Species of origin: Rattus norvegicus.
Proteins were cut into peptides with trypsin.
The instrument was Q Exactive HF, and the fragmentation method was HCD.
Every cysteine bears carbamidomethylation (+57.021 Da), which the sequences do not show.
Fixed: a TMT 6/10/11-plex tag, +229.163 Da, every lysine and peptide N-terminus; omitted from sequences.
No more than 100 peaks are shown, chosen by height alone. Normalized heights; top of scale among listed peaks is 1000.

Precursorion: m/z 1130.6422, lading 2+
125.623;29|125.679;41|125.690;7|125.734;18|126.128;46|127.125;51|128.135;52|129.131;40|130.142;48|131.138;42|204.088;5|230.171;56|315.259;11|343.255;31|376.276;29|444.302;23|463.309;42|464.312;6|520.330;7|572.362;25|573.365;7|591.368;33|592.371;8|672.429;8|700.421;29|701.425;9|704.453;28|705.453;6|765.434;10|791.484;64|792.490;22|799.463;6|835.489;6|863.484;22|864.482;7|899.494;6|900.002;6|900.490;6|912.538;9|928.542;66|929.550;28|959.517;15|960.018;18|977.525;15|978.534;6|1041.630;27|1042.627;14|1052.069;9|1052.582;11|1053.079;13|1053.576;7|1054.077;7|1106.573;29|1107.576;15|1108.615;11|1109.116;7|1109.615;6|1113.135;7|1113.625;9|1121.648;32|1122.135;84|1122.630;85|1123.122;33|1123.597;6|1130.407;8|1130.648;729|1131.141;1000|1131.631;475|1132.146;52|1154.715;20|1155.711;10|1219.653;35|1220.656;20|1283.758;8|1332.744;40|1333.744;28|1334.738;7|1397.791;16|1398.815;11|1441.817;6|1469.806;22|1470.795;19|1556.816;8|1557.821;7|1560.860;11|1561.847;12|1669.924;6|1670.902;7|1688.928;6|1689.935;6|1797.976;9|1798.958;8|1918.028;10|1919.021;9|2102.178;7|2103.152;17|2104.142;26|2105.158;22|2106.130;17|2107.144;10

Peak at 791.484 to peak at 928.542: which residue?
The gap equals 137.058 and corresponds to histidine (H), which has a residue mass of 137.059.

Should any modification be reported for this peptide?
Nope.

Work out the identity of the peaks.
376.276: y1 +K
463.309: y2 +S
591.368: y3 +Q
704.453: y4 +L
791.484: y5 +S
928.542: y6 +H
1041.630: y7 +L
1154.715: y8 +L
1283.758: y9 +E
1397.791: y10 +N
1560.860: y11 +Y
1688.928: y12 +Q
1918.028: y14 +TQ
959.517: y14++
343.255: b1 +L
444.302: b2 +T
572.362: b3 +Q
700.421: b4 +Q
863.484: b5 +Y
977.525: b6 +N
1106.573: b7 +E
1219.653: b8 +L
1332.744: b9 +L
1469.806: b10 +H
1556.816: b11 +S
1669.924: b12 +L
1797.976: b13 +Q
899.494: b13++
1670.902: y12-H2O
900.490: y13-NH3++
315.259: a1
672.429: a4
835.489: a5
1121.648: prec-H2O++
1122.135: prec-NH3++
1130.648: prec++
230.171: cleaved tag
126.128: reporter ion
127.125: reporter ion
128.135: reporter ion
129.131: reporter ion
130.142: reporter ion
131.138: reporter ion
464.312: y2 13C
573.365: b3 13C
592.371: y3 13C
701.425: b4 13C
705.453: y4 13C
792.490: y5 13C
864.482: b5 13C
900.002: b13++ 13C
929.550: y6 13C
960.018: y14++ 13C
978.534: b6 13C
1042.627: y7 13C
1107.576: b7 13C
1122.630: prec-NH3++ 13C
1131.141: prec++ 13C
1155.711: y8 13C
1220.656: b8 13C
1333.744: b9 13C
1334.738: b9 13C2
1557.821: b11 13C
1689.935: y12 13C
1919.021: y14 13C

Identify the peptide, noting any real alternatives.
{"LTQQYNELLHSLQSK": 0.99}

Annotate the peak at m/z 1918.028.
The signal at m/z 1918.028 corresponds to y14, namely the last 14 residues (TQQYNELLHSLQSK), charge 1+.